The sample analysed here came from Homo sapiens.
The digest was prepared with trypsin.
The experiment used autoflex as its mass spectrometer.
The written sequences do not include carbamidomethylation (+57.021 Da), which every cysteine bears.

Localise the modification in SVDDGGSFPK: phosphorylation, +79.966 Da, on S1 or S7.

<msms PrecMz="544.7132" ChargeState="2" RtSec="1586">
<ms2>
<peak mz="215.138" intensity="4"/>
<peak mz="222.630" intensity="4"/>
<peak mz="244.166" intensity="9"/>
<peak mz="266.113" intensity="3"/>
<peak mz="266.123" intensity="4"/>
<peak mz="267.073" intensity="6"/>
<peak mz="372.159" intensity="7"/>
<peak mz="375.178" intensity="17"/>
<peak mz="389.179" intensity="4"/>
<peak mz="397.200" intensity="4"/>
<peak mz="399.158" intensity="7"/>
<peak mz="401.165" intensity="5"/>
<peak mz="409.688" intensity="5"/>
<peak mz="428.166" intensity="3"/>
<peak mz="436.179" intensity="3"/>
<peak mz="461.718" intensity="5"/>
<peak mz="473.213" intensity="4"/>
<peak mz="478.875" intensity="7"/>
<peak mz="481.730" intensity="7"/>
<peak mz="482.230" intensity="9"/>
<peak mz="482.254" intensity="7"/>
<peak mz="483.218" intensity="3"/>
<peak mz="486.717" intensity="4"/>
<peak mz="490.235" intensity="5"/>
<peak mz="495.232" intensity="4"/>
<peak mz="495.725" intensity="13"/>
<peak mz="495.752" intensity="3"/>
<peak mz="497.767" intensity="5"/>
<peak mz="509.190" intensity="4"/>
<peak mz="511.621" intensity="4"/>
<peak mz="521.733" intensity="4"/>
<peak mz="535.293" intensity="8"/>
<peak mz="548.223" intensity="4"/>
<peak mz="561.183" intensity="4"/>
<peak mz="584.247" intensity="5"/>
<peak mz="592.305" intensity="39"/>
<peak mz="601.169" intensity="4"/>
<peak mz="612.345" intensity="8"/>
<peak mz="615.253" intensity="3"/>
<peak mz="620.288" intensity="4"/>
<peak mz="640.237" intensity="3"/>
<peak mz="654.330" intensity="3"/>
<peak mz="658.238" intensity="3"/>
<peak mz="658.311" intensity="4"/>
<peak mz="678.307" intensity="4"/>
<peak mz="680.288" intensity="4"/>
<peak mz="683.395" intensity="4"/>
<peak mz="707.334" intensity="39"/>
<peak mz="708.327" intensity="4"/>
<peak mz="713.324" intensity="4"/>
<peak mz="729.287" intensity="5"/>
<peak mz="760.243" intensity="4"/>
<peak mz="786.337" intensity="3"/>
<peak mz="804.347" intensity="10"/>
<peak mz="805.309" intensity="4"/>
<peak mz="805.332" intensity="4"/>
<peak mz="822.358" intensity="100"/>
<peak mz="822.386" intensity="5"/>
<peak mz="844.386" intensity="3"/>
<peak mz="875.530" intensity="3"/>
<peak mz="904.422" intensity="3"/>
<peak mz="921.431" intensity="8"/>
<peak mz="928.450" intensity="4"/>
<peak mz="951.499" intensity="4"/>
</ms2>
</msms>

So it is S1: S[+79.9663]VDDGGSFPK. There is a fit between y6 at 592.305, y7 at 707.334 and y8 at 822.358 and S1, and none between y6 at 592.305, y7 at 707.334 and y8 at 822.358 and S7.

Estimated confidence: firm
Assignments:
y2 244.166
b2 267.073
internal-GSFP 389.179
b4-H3PO4 399.158
precursor-H3PO4^2 495.725
y5 535.293
y6 592.305
y7 707.334
y8-H2O 804.347
y8-NH3 805.332
y8 822.358
y9 921.431